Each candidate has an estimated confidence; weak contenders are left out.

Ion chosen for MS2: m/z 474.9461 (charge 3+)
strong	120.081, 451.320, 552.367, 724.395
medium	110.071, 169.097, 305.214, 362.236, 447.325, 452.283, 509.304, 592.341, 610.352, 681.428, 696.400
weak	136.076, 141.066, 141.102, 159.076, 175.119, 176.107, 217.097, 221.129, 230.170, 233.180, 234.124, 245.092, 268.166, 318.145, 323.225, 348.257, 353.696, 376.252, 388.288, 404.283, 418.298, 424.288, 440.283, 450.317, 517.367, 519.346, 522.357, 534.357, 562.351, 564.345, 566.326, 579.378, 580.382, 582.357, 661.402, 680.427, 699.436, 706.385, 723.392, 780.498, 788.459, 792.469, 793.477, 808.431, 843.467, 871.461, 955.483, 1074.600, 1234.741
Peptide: [TMTpro]-FGTNFTK[TMTpro] (firm, 99%)
Molecular formula: C54[13C]14H105N11[15N]4O17 | Calculated mass: 1421.8164 Da | Matched intensity: 68% | Cleavages seen: 6 of 6 | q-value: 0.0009 | Precursor neutral mass: 1421.816 Da | Order not shown by the fragments: none
Explained peaks:
y1	451.320
y2	552.367
y3	699.436
b1	452.283
b2	509.304
b3	610.352
b4	724.395
b5	871.461
y2-H2O	534.357
y3-H2O	681.428
b3-H2O	592.341
b4-H2O	706.385
b6-NH3	955.483
a1	424.288
a3	582.357
a4	696.400
a5	843.467
internal GT-H2O	141.066
internal GT	159.076
immonium F	120.081
intact tag	305.214

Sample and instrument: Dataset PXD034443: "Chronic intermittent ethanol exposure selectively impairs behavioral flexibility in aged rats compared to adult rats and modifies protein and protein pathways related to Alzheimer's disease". This one is from Rattus norvegicus. Experimental condition: material: hippocampus; time: young adult (8 weeks old at start); tmt mix: ethanol gavage and water gavage rats; fraction: 18. Protease used: trypsin. Instrument of acquisition: Q Exactive HF.